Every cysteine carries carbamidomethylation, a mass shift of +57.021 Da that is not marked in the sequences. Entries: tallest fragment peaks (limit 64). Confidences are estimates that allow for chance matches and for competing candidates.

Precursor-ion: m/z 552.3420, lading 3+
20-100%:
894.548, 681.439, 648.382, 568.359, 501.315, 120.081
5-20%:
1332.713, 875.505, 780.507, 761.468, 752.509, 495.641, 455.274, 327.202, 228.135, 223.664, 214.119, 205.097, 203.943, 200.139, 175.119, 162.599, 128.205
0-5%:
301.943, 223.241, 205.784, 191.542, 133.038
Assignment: RVQAILVNLFGGIVR
Probability: 0.99
Other contenders: none found
Chemical formula: C76H131N23O18
Error: -0.0 ppm
Bonds covered: 8 of 14
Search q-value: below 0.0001
Organism: Nitrososphaera viennensis
Precursor neutral mass: 1654.004 Da
Order not fixed by the main ion series: R1-A4, G11-V14
Interpreted peaks: y5 at 501.32, b6 at 681.44, y6 at 648.38, b8 at 894.55, b5 at 568.36, b2-NH3++ at 120.08, y8 at 875.51, b7 at 780.51, int. VQ at 228.14, int. VQ-CO at 200.14, y7 at 761.47, y1 at 175.12, int. VN at 214.12, a7 at 752.51, b4 at 455.27, int. LVN at 327.20, int. FG at 205.10

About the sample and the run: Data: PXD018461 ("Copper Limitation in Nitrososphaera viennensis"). Sample: Nitrososphaera viennensis EN76. Sample details: strain: EN76; material: cells; treatment: copper limitation (TETA chelator); time: 13 days; extract: TRIzol protein extract. enzyme=trypsin. Run on Q Exactive Plus. Processing: isotope clusters collapsed and converted to charge 1; other peaks left as measured.